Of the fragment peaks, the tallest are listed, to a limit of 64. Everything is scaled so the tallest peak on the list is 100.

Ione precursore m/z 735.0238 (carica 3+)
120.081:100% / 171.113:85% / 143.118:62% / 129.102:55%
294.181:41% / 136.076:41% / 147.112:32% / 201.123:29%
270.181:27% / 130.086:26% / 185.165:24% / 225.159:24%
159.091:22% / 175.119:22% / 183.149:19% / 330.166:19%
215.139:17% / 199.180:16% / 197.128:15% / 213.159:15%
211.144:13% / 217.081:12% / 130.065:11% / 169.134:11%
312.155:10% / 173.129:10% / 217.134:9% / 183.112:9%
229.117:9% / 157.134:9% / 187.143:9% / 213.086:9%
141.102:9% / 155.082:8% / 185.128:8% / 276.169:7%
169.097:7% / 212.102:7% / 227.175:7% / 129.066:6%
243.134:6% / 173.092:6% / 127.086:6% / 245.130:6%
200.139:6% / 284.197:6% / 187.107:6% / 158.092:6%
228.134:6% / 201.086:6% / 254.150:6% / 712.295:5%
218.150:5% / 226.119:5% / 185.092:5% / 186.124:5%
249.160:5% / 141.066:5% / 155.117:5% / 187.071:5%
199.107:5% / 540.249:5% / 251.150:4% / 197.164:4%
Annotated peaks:
147.112,y1 +K
294.181,y2 +F
540.249,y4 +MD
712.295,y6 +GD
171.113,b2 +VA
270.181,b3 +V
129.102,y1-H2O
130.086,y1-NH3
276.169,y2-H2O
143.118,a2
284.197,int AVL
312.155,int LTD-H2O
330.166,int LTD
120.081,Imm-F
Leading candidate: VAVLTDILGDEDHLGDMDFK, 0.90
Mods: none
Theoretical neutral mass: 2202.0515 Da
Mass error: -0.9 ppm
Matched intensity: 48%
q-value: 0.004
Precursor neutral mass: 2202.050 Da
Stretches of unproven order: V1-A2, L4-L14, G15-D16, M17-D18

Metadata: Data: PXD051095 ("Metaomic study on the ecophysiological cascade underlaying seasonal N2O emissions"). Experimental condition: organism: wastewater treatment plant microbial community; extract: total protein, tryptic peptides. The protease used was trypsin. Acquired on Q Exactive Plus with HCD.